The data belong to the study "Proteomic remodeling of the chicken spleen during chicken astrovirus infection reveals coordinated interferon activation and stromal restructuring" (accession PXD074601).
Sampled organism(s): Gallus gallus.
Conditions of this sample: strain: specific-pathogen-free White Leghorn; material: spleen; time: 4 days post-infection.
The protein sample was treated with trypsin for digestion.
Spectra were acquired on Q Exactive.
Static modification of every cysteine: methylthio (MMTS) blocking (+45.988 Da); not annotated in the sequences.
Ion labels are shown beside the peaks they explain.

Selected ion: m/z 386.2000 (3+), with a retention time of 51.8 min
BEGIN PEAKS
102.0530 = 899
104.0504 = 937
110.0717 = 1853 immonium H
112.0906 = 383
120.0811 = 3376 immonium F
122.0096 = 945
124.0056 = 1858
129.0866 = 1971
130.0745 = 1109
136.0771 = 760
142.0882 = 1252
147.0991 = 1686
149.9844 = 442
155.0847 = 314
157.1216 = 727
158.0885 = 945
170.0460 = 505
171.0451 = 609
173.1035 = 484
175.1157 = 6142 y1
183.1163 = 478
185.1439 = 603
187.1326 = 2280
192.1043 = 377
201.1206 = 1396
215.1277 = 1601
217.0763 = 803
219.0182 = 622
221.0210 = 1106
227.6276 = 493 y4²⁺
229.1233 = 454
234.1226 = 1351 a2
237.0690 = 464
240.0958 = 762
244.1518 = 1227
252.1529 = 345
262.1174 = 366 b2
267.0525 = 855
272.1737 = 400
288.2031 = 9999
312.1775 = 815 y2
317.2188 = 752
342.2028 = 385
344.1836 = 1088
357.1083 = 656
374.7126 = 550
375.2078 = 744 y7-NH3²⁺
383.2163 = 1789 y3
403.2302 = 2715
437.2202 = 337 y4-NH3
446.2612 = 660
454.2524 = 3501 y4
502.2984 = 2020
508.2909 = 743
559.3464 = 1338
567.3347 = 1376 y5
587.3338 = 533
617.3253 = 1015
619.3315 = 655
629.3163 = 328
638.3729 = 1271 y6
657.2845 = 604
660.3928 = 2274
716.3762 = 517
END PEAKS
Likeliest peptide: NFEQALAAHR
Probability: 99%
Formula: C50H77N17O15
Calculated mass: 1155.5785 Da
Precursor mass error: -0.3 ppm
Share of listed intensity explained: 29%
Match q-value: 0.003
Protein match: Protein disulfide-isomerase (P4HB, P09102)
Residues: 38-47
Protein's organism: Gallus gallus
Measured neutral mass: 1155.578 Da
Peptide ends: one end was not made by the enzyme
Order not shown by the fragments: N1-F2, E3-Q4